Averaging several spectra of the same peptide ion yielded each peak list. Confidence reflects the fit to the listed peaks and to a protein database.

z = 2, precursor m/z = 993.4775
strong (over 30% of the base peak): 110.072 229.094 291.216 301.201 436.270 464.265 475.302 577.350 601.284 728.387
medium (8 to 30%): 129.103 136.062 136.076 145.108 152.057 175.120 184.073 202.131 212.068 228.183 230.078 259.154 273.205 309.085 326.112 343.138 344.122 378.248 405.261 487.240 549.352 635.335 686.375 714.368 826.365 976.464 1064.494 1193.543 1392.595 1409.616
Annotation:
464.265  b_3+
475.302  y_3+
291.216  y_1+
301.201  b_2+
229.094  internal-NN
436.270  a_3+
577.350  b_4+
1409.616  y_11+
145.108  intact tag
273.205  a_2+
635.335  y_4+
202.131  b_1+
343.138  internal-NNN
136.076  imm Y
378.248  y_2+
1064.494  y_8+
549.352  a_4+
1193.543  y_9+
1392.595  y_11-NH3+
Top hit: [iTRAQ4plex]-GVYISEESNNNC[Carbamidomethyl]PSK[iTRAQ4plex] (near certain)
Modified residues: an iTRAQ 4-plex tag on the N-terminus, carbamidomethylation on C12 and an iTRAQ 4-plex tag on K15; Monoisotopic mass: 1984.9404 Da; Matched intensity: 58%; Residues the ladder does not order: S5-E6, S8-N11

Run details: The specimen is from Plasmodium falciparum. The spectra were recorded with HCD fragmentation.